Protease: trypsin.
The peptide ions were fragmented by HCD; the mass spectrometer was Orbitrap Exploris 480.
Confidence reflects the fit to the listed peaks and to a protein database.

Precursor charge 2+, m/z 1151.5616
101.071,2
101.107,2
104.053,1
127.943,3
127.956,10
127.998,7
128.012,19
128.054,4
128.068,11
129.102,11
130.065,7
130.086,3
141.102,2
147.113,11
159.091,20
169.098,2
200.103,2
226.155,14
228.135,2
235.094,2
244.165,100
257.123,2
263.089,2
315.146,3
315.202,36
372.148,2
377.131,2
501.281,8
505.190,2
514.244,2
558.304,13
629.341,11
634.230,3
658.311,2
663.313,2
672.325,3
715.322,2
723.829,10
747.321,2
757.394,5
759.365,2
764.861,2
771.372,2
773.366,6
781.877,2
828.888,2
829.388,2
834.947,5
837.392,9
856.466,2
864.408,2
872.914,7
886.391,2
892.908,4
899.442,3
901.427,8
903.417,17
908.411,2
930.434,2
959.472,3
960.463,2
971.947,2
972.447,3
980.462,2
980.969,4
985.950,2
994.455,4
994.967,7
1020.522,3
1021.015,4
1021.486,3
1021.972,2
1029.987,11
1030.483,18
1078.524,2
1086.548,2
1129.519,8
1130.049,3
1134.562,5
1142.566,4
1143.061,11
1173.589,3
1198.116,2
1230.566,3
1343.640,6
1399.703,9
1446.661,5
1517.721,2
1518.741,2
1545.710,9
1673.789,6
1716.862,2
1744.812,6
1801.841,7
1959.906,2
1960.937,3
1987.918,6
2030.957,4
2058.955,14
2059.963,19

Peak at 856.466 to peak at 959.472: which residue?
The match is cysteine (C): gap 103.006, residue mass 103.009.

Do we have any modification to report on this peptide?
No, none to report.

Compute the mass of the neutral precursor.
Result 2301.109 Da; calc: (m/z − 1.00728) × 2.

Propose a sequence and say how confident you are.
1) MMNQELRPETLCVQAGWAPK: 0.99

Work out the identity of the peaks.
Q immonium (101.071) | K immonium (101.107) | M immonium (104.053) | y1-H2O (129.102) | y1-NH3 (130.086) | int. AP-CO (141.102) | y1 (147.113) | W immonium (159.091) | int. AP (169.098) | int. QA (200.103) | y2-H2O (226.155) | int. VQ (228.135) | a2 (235.094) | y2 (244.165) | int. QAG (257.123) | b2 (263.089) | int. AGW (315.146) | y3 (315.202) | int. NQE (372.148) | b3 (377.131) | y4 (501.281) | b4 (505.190) | y5 (558.304) | y6 (629.341) | b5 (634.230) | b11-H2O++ (663.313) | b11++ (672.325) | b12-NH3++ (715.322) | b12++ (723.829) | b6 (747.321) | y7 (757.394) | b13-NH3++ (764.861) | b13++ (773.366) | b14-NH3++ (828.888) | b14-NH3++ iso1 (829.388) | y15++ (834.947) | b14++ (837.392) | y8 (856.466) | b15-NH3++ (864.408) | b15++ (872.914) | b7-NH3 (886.391) | b16-NH3++ (892.908) | b16++ (901.427) | b7 (903.417) | y9 (959.472) | b17-NH3++ (985.950) | b17++ (994.455) | y18++ (1020.522) | y18++ iso1 (1021.015) | b18++ (1029.987) | b18++ iso1 (1030.483) | b9 (1129.519) | precursor-H2O++ (1142.566) | precursor-NH3++ (1143.061) | b10 (1230.566) | b11 (1343.640) | y13 (1399.703) | b12 (1446.661) | a13 (1517.721) | b13 (1545.710) | b14 (1673.789) | b15 (1744.812) | b16 (1801.841) | b17 (1987.918) | a18 (2030.957) | b18 (2058.955) | b18 iso1 (2059.963)

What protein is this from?
O-acetylhomoserine/O-acetylserine sulfhydrylase (Amuc_0790, B2UQ89), residues 4 to 23.